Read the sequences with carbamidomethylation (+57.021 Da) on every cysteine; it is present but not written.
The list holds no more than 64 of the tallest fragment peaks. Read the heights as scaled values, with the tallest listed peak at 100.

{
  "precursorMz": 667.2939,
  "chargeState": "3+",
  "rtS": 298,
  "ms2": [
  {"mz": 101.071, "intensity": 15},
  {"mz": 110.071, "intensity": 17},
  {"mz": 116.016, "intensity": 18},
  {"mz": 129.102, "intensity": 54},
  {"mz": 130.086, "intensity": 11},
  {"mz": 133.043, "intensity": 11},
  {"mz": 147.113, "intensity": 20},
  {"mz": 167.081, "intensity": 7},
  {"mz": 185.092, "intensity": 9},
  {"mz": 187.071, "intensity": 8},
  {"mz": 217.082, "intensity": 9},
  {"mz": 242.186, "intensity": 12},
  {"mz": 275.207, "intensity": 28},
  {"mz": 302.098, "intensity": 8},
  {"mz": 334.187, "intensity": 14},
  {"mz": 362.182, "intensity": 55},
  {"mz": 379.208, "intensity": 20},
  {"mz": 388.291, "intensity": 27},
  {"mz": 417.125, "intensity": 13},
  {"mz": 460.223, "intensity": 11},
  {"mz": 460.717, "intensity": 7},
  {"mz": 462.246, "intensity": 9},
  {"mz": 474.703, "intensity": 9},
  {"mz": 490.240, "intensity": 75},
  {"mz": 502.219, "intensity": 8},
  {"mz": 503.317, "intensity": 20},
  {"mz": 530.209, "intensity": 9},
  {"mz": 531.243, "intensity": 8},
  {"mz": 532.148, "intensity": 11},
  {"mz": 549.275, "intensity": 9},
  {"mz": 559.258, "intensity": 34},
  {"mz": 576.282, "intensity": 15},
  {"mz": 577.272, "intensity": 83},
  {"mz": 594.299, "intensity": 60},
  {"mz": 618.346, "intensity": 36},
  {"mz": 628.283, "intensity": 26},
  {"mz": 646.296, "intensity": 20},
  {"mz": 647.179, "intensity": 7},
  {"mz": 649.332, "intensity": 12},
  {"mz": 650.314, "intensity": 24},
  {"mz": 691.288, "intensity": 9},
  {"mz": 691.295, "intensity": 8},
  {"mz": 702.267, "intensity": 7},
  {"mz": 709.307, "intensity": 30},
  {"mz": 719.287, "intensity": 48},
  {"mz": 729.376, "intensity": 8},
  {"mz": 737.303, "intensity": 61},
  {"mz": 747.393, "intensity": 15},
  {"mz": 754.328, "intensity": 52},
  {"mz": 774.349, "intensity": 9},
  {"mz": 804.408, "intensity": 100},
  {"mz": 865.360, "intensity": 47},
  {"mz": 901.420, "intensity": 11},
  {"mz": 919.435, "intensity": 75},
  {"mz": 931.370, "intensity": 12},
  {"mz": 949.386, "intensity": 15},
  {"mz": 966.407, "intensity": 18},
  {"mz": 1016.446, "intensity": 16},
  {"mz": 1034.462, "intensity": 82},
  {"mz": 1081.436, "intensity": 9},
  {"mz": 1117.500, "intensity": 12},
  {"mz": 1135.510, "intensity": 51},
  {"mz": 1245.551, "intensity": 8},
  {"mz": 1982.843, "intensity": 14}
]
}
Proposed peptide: (pyro)-QLHQSCQTDDGEDDLKK
Match probability: 0.99
Modified residues: cyclisation to pyroglutamate on the N-terminus
Molecular formula: C80H126N24O34S
Calculated monoisotopic mass: 1998.8589 Da
Share of listed intensity explained: 77%
Measured neutral mass: 1998.860 Da
Fragment annotation: 147.11: y1 +K, 275.21: y2 +K, 388.29: y3 +L, 503.32: y4 +D, 618.35: y5 +D, 747.39: y6 +E, 804.41: y7 +G, 919.44: y8 +D, 460.22: y8^2, 1034.46: y9 +D, 1135.51: y10 +T, 362.18: b3 +(pyro)-QLH, 490.24: b4 +Q, 577.27: b5 +S, 737.30: b6 +C, 865.36: b7 +Q, 966.41: b8 +T, 1081.44: b9 +D, 129.10: y1-H2O, 130.09: y1-NH3, 729.38: y6-H2O, 901.42: y8-H2O, 1016.45: y9-H2O, 1117.50: y10-H2O, 1245.55: y11-H2O, 559.26: b5-H2O, 719.29: b6-H2O, 949.39: b8-NH3, 474.70: b8-H2O^2, 334.19: a3, 462.25: a4, 549.28: a5, 709.31: a6, 187.07: int(GE), 217.08: int(TD), 242.19: int(LK), 302.10: int(DGE), 379.21: int(LHQ), 417.13: int(DDGE), 101.07: imm Q, 110.07: imm H, 133.04: imm C(cam)

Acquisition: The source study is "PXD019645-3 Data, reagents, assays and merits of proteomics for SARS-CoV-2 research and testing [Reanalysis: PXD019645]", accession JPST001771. Experimental condition: material: cells. Enzymatic digestion was performed using trypsin. Which instrument? Orbitrap Fusion Lumos.